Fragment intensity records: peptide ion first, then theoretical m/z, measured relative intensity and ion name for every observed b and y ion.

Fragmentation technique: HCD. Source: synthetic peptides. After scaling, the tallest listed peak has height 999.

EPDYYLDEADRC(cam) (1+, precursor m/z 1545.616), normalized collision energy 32
1416.574 339 [y11]
1367.575 133 [b11]
1319.521 209 [y10]
1204.494 785 [y9]
1041.431 69 [y8]
878.367 65 [y7]
765.283 61 [y6]
668.256 51 [b5]
650.256 999 [y5]
521.214 282 [y4]
505.193 55 [b4]
450.177 48 [y3]
335.150 716 [y2]
179.048 38 [y1]

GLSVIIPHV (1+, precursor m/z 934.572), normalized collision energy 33
470.297 170 [b5]
465.282 67 [y4]
357.213 270 [b4]
352.198 999 [y3]
258.145 94 [b3]
255.145 410 [y2]
171.113 39 [b2]

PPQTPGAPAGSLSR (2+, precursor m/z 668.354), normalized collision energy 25
1238.649 63 [y13]
1161.590 16 [b13]
1141.596 96 [y12]
1074.558 30 [b12]
1013.537 247 [y11]
912.490 967 [y10]
817.420 11 [b9]
815.437 63 [y9]
758.416 34 [y8]
687.378 299 [y7]
649.330 90 [b7]
619.828 999 [y13^2]
571.302 97 [y12^2]
519.289 15 [y5]
507.272 38 [y11^2]
456.749 195 [y10^2]
424.219 489 [b4]
344.193 15 [y7^2]
323.171 198 [b3]
262.151 9 [y2]
195.113 39 [b2]
175.119 40 [y1]

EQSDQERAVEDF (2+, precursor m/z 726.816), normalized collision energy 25
1287.545 97 [b11]
1195.523 999 [y10]
1172.518 372 [b10]
1108.491 190 [y9]
1043.475 672 [b9]
993.464 197 [y8]
944.407 141 [b8]
873.370 99 [b7]
865.405 236 [y7]
736.362 242 [y6]
717.269 12 [b6]
662.294 46 [y11^2]
644.276 309 [b11^2]
598.265 32 [y10^2]
588.226 26 [b5]
586.763 168 [b10^2]
580.261 69 [y5]
522.241 118 [b9^2]
509.224 68 [y4]
472.707 89 [b8^2]
460.167 58 [b4]
410.156 410 [y3]
345.140 53 [b3]
281.113 990 [y2]
258.108 419 [b2]
166.086 739 [y1]

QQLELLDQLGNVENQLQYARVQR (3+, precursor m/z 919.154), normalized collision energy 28
1314.199 17 [y22^2]
1250.169 448 [y21^2]
1193.627 370 [y20^2]
1129.106 496 [y19^2]
1072.564 718 [y18^2]
1016.022 999 [y17^2]
968.505 14 [b8]
958.508 508 [y16^2]
894.479 444 [y15^2]
840.446 28 [b7]
837.937 918 [y14^2]
809.426 112 [y13^2]
752.405 48 [y12^2]
725.419 45 [b6]
702.871 118 [y11^2]
638.349 96 [y10^2]
612.335 74 [b5]
517.299 22 [y8^2]
499.251 103 [b4]
460.757 41 [y7^2]
402.246 9 [y3]
396.727 42 [y6^2]
370.208 144 [b3]
315.196 18 [y5^2]
303.178 29 [y2]
279.677 10 [y4^2]
257.124 347 [b2]
175.119 82 [y1]

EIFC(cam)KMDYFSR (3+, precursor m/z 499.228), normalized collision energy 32
1106.476 50 [y8]
946.445 481 [y7]
924.395 12 [b7]
818.350 955 [y6]
687.310 739 [y5]
683.818 20 [y10^2]
627.276 595 [y9^2]
572.283 849 [y4]
553.742 999 [y8^2]
550.233 15 [b4]
473.726 431 [y7^2]
409.679 22 [y6^2]
409.219 772 [y3]
286.645 49 [y4^2]
262.151 386 [y2]
243.134 81 [b2]
205.113 34 [y3^2]
175.119 182 [y1]